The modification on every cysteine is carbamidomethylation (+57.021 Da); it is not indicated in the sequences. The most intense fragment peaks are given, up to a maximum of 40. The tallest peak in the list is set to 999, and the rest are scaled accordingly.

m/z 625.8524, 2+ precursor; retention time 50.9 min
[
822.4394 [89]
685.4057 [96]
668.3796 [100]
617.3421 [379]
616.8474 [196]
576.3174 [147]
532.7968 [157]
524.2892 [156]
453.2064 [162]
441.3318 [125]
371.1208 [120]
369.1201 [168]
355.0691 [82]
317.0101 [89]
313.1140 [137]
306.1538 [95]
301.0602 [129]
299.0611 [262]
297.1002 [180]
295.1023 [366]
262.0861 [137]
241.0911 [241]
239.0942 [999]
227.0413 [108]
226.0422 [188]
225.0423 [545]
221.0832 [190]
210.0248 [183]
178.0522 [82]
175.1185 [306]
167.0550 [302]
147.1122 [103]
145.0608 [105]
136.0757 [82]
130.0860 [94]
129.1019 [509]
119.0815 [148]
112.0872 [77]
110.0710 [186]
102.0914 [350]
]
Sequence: VSHELGPSLRR, confident, 99%
Monoisotopic mass: 1249.6891 Da
Share of listed intensity explained: 25%
Bond coverage: 5 of 10
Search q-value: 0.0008
Residues whose order the peaks leave open: H3-E4, G6-R10
Peak identities:
  617.3421 precursor-NH3(2+)
  175.1185 y1
  616.8474 precursor-H2O(2+)
  110.0710 imm(H)
  453.2064 b4
  532.7968 y9(2+)
  524.2892 y9-NH3(2+)
  576.3174 y10(2+)
  668.3796 y6-NH3
  685.4057 y6
  306.1538 b3-H2O
  112.0872 imm(R-NH3)

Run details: Organisms in this study: Homo sapiens and Mus musculus. Protein digestion was performed with trypsin. Recorded on Q Exactive.